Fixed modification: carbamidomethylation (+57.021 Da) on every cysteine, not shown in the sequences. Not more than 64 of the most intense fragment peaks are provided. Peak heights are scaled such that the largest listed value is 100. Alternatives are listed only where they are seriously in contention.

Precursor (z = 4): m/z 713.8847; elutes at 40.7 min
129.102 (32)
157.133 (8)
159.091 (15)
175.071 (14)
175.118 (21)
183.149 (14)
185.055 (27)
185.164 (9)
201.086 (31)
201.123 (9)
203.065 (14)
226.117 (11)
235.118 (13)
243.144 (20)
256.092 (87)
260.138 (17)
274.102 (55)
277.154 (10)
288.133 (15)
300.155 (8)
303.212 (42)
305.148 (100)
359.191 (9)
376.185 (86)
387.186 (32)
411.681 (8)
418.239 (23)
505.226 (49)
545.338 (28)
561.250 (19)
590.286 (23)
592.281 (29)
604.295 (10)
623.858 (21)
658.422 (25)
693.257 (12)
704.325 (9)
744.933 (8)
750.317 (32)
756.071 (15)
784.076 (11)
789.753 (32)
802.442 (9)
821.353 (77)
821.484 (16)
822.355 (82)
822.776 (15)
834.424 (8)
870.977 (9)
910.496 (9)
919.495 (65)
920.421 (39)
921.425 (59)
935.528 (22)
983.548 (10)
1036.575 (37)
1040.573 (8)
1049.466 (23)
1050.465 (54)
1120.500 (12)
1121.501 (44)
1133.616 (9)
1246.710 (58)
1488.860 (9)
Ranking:
  DSALVTWNKPHDGGKPITNYILEKR	confident, 99%
Molecular formula: C128H202N36O38
Theoretical neutral mass: 2851.4981 Da
Mass error: +4.1 ppm
Intensity explained: 48%
Cleavages seen: 19 of 24
Protein: Titin (TTN, Q8WZ42)
Protein's organism: Homo sapiens
Measured neutral mass: 2851.510 Da
Matched peaks: 159.09 (imm W); 175.07 (a2); 175.12 (y1); 185.06 (b2-18); 201.12 (int VT); 203.07 (b2); 235.12 (int PH); 243.14 (int NK); 256.09 (b3-18); 260.14 (int TW-28); 274.10 (b3); 277.15 (int YI); 288.13 (int TW); 303.21 (y2); 359.19 (a4); 387.19 (b4); 545.34 (y4); 592.28 (int PHDGGK); 623.86 (y10^2+); 658.42 (y5); 744.93 (y13^2+); 756.07 (y19^3+); 789.75 (y20^3+); 802.44 (y14^2+); 821.48 (y6); 822.78 (y21^3+); 870.98 (y15^2+); 910.50 (y16-18^2+); 919.50 (y16^2+); 935.53 (y7); 983.55 (y17^2+); 1036.58 (y8); 1040.57 (y18^2+); 1246.71 (y10); 1488.86 (y13)

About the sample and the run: The sample under study is from Homo sapiens. Sample conditions: clinical group: histologically normal; time: fetal; material: heart; extract: basic reversed-phase peptide fractionation; method: basic reversed-phase fractionation, LTQ Orbitrap Elite; fraction: 29. The proteins underwent trypsin digestion. The peptide ions were fragmented by HCD.